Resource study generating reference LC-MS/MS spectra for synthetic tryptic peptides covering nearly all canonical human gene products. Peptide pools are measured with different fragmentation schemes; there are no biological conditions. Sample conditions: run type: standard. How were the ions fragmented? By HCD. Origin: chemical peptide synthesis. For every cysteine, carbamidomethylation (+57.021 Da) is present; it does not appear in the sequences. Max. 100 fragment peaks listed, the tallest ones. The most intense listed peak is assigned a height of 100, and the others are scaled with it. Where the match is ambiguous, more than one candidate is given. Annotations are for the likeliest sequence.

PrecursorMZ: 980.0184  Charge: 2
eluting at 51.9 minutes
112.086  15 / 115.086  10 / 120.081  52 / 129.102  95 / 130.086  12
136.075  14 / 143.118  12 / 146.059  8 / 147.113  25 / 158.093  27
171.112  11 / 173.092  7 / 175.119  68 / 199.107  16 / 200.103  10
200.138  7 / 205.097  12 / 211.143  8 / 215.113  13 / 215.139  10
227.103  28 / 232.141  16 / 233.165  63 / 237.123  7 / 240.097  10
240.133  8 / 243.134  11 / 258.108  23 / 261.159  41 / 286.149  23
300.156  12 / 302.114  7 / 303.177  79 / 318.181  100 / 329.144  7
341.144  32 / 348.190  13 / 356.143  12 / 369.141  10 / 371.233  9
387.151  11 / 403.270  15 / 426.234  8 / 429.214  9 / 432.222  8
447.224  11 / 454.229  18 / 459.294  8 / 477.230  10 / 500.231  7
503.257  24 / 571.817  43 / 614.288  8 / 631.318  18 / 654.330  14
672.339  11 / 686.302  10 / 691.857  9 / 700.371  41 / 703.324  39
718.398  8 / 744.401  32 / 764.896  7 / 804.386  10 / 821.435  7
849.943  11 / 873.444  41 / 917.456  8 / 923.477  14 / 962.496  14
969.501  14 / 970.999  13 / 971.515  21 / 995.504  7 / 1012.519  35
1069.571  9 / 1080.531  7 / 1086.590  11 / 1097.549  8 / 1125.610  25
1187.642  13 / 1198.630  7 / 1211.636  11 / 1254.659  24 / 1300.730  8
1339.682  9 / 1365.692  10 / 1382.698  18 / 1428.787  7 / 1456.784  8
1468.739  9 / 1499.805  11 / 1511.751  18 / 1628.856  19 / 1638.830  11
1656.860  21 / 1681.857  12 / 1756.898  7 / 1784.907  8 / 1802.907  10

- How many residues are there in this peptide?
  17 amino acid residues.

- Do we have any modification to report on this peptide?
  No, none to report.

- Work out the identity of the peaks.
  b3 at 318.181, y3 at 303.177, y1 at 175.119, a2 at 233.165, imm(F) at 120.081, y10²⁺ at 571.817, y12²⁺ at 700.371, y8 at 873.444, b2 at 261.159, y9-NH3 at 1012.519, y7 at 744.401, y1-NH3 at 158.093, y10-NH3 at 1125.610, y5 at 503.257, y3-NH3 at 286.149, EQ internal at 258.108, b14 at 1656.860, p-NH3²⁺ at 971.515, a14 at 1628.856, y13-NH3 at 1511.751, y6 at 631.318, y12-NH3 at 1382.698, y2 at 232.141, imm(R-NH3) at 112.086, y16²⁺ at 923.477, y2-NH3 at 215.113, FG internal at 205.097, GLE internal at 300.156, GL-CO internal at 143.118, y15-NH3 at 1681.857, b9 at 1086.590, GL internal at 171.112, FGLE internal at 447.224, y15²⁺ at 849.943, LE internal at 243.134, EQE internal at 387.151, LE-CO internal at 215.139, QA internal at 200.103, EQE-H2O internal at 369.141, EQ-H2O internal at 240.097, b9-NH3 at 1069.571, y12-NH3²⁺ at 691.857, y4 at 432.222, y6-NH3 at 614.288, b12 at 1456.784, b16 at 1784.907, a12 at 1428.787, y14²⁺ at 821.435, QAE internal at 329.144, LEQE internal at 500.231, y13²⁺ at 764.896

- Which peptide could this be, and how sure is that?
  LFGLEQEIRELQAEAGR - 0.99

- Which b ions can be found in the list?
  b2, b3, b9, b12, b14 and b16.

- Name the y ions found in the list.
  y1, y2, y3, y4, y5, y6, y7, y8, y10, y12, y13, y14, y15 and y16.